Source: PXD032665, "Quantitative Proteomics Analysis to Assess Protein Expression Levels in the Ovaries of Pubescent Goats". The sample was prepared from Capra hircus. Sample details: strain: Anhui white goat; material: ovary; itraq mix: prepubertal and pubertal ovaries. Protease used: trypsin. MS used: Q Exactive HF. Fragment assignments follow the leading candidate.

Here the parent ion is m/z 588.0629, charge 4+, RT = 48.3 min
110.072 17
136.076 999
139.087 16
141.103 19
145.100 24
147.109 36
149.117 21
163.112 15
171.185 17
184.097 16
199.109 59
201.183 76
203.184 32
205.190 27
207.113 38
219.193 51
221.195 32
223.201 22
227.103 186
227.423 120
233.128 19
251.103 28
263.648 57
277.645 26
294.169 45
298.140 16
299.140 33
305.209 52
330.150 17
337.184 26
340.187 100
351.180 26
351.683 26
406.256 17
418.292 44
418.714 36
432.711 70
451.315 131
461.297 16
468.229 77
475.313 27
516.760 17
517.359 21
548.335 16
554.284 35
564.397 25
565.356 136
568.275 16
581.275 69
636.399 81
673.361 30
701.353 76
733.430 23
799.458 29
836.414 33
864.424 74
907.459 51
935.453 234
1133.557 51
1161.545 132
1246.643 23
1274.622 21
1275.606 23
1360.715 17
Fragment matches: imm Y = 136.076 | b7 = 935.453 | int PE = 227.103 | y2 = 565.356 | b9 = 1161.545 | y1 = 451.315 | int PEL = 340.187 | y3 = 636.399 | b7++ = 468.229 | b5 = 701.353 | b6 = 864.424 | b6++ = 432.711 | b9++ = 581.275 | int PE-CO = 199.109 | a7 = 907.459 | a9 = 1133.557 | b2 = 294.169 | b4 = 554.284 | a5 = 673.361 | y4 = 799.458 | b4++ = 277.645 | b5++ = 351.180 | a10 = 1246.643 | b10 = 1274.622 | b8++ = 516.760 | imm H = 110.072 | y2-NH3 = 548.335 | int APE = 298.140
Hits:
#1 RHPYFYAPELLYYANK[iTRAQ8plex]	99%
Mods: an iTRAQ 8-plex tag on K16 | Theoretical neutral mass: 2348.2260 Da | Intensity explained: 72% | Cleavages seen: 12 of 15 | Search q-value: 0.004 | Observed mass: 2348.222 Da | Order not fixed by the main ion series: R1-H2, P3-Y4, L11-Y12